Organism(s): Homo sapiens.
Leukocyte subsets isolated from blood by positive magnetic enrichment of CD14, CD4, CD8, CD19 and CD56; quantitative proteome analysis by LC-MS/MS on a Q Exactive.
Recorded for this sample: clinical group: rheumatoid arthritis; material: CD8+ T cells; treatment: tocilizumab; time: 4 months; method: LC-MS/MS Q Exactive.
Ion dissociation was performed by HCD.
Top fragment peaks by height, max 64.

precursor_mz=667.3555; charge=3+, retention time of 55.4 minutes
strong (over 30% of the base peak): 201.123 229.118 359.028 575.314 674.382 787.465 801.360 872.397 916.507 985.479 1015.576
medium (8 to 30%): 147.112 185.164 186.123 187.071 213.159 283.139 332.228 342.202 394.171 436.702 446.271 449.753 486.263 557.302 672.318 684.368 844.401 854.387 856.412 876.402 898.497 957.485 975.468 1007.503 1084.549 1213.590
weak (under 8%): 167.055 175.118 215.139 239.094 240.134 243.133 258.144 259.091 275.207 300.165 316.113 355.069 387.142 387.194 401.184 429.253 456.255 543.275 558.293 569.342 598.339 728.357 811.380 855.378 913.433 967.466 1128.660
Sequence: KEEVGEEAIVELVENGKK, 0.99
Elemental formula: C86H146N22O32
Calculated monoisotopic mass: 1999.0474 Da
Error: -1.3 ppm
Bond coverage: 14 of 17
From protein: Myosin-9 (MYH9, P35579)
Precursor neutral mass: 1999.045 Da
Peak identities:
147.112 y1
275.207 y2
332.228 y3
446.271 y4
575.314 y5
674.382 y6
787.465 y7
916.507 y8
1015.576 y9
1128.660 y10
258.144 b2
543.275 b5
672.318 b6
801.360 b7
401.184 b7^2+
872.397 b8
436.702 b8^2+
985.479 b9
1084.549 b10
1213.590 b11
557.302 y5-H2O
558.293 y5-NH3
898.497 y8-H2O
449.753 y8-H2O^2+
240.134 b2-H2O
854.387 b8-H2O
855.378 b8-NH3
967.466 b9-H2O
844.401 a8
957.485 a9
185.164 internal-IV-CO
186.123 internal-GK
187.071 internal-GE
201.123 internal-EV-CO
213.159 internal-IV
215.139 internal-EL-CO
229.118 internal-EV
243.133 internal-EL
259.091 internal-EE
300.165 internal-NGK
316.113 internal-GEE
342.202 internal-IVE